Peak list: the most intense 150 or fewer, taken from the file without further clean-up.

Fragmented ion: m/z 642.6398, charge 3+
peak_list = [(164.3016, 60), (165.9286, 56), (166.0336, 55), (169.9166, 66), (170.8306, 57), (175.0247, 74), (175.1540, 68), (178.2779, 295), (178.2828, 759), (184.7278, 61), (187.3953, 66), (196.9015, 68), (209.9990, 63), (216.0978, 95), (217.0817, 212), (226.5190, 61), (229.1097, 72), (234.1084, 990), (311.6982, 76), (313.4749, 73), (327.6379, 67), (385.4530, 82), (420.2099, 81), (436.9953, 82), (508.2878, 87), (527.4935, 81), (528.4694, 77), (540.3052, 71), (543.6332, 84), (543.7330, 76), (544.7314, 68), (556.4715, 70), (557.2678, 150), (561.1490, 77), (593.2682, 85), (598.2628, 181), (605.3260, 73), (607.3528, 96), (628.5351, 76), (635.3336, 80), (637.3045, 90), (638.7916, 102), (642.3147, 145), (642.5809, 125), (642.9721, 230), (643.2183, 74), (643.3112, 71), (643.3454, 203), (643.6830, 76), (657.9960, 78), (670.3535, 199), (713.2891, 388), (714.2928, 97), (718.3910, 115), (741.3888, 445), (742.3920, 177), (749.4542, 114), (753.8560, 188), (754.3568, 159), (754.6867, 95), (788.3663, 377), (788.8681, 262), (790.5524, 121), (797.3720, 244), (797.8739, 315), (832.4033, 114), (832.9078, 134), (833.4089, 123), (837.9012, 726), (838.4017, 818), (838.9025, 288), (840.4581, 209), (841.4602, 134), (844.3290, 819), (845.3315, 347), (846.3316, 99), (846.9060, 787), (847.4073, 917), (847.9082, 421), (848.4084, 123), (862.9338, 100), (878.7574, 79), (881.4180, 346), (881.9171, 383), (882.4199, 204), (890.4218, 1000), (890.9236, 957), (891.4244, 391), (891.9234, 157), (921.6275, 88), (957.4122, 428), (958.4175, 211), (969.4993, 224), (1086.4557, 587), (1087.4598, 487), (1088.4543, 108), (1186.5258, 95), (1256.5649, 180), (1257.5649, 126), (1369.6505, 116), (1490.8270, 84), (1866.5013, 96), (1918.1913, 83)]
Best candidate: [Gln->pyro-Glu]-QTTFHDMIEVALHSVSQ
Confidence: 0.99
Calculated monoisotopic mass: 1924.8989 Da; Share of listed intensity explained: 74%; Cleavages seen: 12 of 16; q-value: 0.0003; Source protein: Purine nucleoside phosphorylase DeoD-type (deoD, O34925)
Annotated peaks: 890.4218 -> b16++, 234.1084 -> y2, 890.9236 -> b16++ 13C, 847.4073 -> b15++ 13C, 844.3290 -> b7, 838.4017 -> b15-H2O++ 13C, 846.9060 -> b15++, 837.9012 -> b15-H2O++, 1086.4557 -> b9, 1087.4598 -> b9 13C, 741.3888 -> y7, 957.4122 -> b8, 847.9082 -> b15++ 13C2, 891.4244 -> b16++ 13C2, 713.2891 -> b6, 881.9171 -> b16-H2O++ 13C, 788.3663 -> b14-H2O++, 845.3315 -> b7 13C, 881.4180 -> b16-H2O++, 797.8739 -> b14++ 13C, 838.9025 -> b15-H2O++ 13C2, 788.8681 -> b14-H2O++ 13C, 797.3720 -> b14++, 969.4993 -> y9, 217.0817 -> y2-NH3, 958.4175 -> b8 13C, 840.4581 -> y8, 882.4199 -> b16-H2O++ 13C2, 670.3535 -> y6, 753.8560 -> b13++, 598.2628 -> b5, 1256.5649 -> b11, 742.3920 -> y7 13C, 754.3568 -> b13++ 13C, 891.9234 -> b16++ 13C3, 557.2678 -> y5, 841.4602 -> y8 13C, 1257.5649 -> b11 13C, 848.4084 -> b15++ 13C3, 1369.6505 -> b12, 1088.4543 -> b9 13C2, 846.3316 -> b7 13C2, 714.2928 -> b6 13C, 216.0978 -> y2-H2O, 593.2682 -> b10++, 420.2099 -> y4, 543.7330 -> b9++

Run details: Organism(s): Bacillus subtilis subsp. subtilis str. 168. The sample: strain: 168; material: cells, soluble proteome; treatment: in-cell crosslinking with DSSO; extract: crosslinked peptides enriched by cation exchange and size exclusion chromatography. Proteolysis was carried out with trypsin. Recorded on Orbitrap Fusion Lumos.